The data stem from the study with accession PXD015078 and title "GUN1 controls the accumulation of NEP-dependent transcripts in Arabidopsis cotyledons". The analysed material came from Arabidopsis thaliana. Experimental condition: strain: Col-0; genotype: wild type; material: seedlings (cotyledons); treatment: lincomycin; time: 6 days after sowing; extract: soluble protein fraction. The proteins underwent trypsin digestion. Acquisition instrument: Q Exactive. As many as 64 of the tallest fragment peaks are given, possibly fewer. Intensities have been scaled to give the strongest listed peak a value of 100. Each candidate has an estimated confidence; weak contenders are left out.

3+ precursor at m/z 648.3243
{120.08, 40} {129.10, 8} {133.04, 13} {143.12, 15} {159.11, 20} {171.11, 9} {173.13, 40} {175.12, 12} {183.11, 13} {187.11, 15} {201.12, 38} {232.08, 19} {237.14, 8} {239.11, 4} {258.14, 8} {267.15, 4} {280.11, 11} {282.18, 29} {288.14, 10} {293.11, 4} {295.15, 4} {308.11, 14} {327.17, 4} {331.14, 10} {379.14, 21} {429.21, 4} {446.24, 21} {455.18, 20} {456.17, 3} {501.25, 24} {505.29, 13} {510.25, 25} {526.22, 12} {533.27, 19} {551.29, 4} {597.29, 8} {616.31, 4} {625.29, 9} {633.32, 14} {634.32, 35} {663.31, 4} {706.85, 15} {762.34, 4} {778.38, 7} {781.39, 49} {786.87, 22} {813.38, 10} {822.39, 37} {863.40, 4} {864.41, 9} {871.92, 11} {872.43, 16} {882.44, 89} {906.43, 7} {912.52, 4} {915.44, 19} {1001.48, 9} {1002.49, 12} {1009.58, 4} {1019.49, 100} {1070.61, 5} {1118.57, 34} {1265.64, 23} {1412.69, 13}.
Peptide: ISVAC[+57.0215]FFVHTFTSPSSR
P(correct): 0.99
Not ruled out: -
Monoisotopic mass: 1941.9407 Da | Mass error: +5.3 ppm | Matched intensity: 87% | Cleavages seen: 14 of 16 | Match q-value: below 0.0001 | Neutral mass: 1941.951 Da
Peak labels:
120.08,immonium F
133.04,immonium C(cam)
143.12,internal VA-CO
159.11,internal SV-CO
171.11,internal VA
173.13,a2
175.12,y1
183.11,b2-H2O
187.11,internal SV
201.12,b2
232.08,internal AC[+57.0215]
237.14,internal VH
239.11,internal HT
258.14,internal SVA
267.15,internal FF-CO
280.11,internal C[+57.0215]F-CO
282.18,b3-H2O
295.15,internal FF
308.11,internal C[+57.0215]F
331.14,internal VAC[+57.0215]
379.14,internal AC[+57.0215]F
429.21,y4-NH3
446.24,y4
455.18,internal C[+57.0215]FF
501.25,y9-H2O++
510.25,y9++
526.22,internal AC[+57.0215]FF
533.27,y5
616.31,y6-H2O
633.32,y11++
634.32,y6
706.85,y12++
781.39,y7
786.87,y13++
813.38,y14-H2O++
822.39,y14++
871.92,y15++
882.44,y8
906.43,y16-H2O++
915.44,y16++
1001.48,y9-H2O
1019.49,y9
1118.57,y10
1265.64,y11